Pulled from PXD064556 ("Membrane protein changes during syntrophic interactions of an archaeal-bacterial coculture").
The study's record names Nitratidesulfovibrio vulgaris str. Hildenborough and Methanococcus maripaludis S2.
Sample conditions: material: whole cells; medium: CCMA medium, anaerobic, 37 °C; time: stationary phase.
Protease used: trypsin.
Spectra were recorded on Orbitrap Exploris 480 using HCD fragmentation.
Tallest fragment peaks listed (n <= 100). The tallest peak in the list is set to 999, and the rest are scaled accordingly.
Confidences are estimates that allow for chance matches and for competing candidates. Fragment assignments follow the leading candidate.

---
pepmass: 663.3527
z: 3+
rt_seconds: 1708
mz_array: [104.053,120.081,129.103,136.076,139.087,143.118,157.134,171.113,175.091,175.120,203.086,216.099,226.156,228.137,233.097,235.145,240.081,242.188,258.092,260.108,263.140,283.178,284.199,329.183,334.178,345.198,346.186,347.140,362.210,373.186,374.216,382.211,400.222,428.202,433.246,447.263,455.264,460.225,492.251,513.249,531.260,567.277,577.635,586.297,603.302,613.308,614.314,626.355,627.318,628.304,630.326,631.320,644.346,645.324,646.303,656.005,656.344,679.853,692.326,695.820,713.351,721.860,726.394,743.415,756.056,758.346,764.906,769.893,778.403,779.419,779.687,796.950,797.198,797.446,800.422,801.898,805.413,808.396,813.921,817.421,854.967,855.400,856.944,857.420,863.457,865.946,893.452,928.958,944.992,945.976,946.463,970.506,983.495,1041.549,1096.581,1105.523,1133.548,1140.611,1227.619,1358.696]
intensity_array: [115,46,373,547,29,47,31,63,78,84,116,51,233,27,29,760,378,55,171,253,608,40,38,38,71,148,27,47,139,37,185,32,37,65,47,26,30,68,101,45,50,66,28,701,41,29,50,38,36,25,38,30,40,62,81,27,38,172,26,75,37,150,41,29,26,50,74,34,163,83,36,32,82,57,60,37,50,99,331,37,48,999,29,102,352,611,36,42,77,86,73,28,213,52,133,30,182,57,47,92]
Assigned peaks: y1 at 175.12, y4 at 374.22, y6 at 586.30, y8 at 758.35, y9 at 855.40, y9(2+) at 428.20, y10 at 983.50, y10(2+) at 492.25, y11 at 1096.58, y12 at 1227.62, y12(2+) at 614.31, y14(2+) at 721.86, y15(2+) at 778.40, y16(2+) at 813.92, y17(2+) at 863.46, y18(2+) at 944.99, y18(3+) at 630.33, b2 at 263.14, b3 at 362.21, b4 at 433.25, y14-NH3(2+) at 713.35, y15-NH3(2+) at 769.89, y16-NH3(2+) at 805.41, b7-H2O at 743.42, a2 at 235.15, int(VA-CO) at 143.12, int(VA) at 171.11, int(NT) at 216.10, int(KP) at 226.16, int(LN) at 228.14, int(TM) at 233.10, int(LK) at 242.19, int(KPG) at 283.18, int(VAL) at 284.20, int(LNT) at 329.18, int(YVA) at 334.18, int(NTM) at 347.14, int(ALNT) at 400.22, int(YVAL) at 447.26, int(LNTM) at 460.23, imm. M at 104.05, imm. Y at 136.08
First choice: VYVALNTMLKPGDPDAAGR
Conf.: very high, 99%
Chemical formula: C87H142N24O27S; Calculated monoisotopic mass: 1987.0197 Da; Bonds covered: 13 of 18; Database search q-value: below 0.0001; From protein: Peptidase, U32 family (DVU_3314, Q725W1); Taxon: Nitratidesulfovibrio vulgaris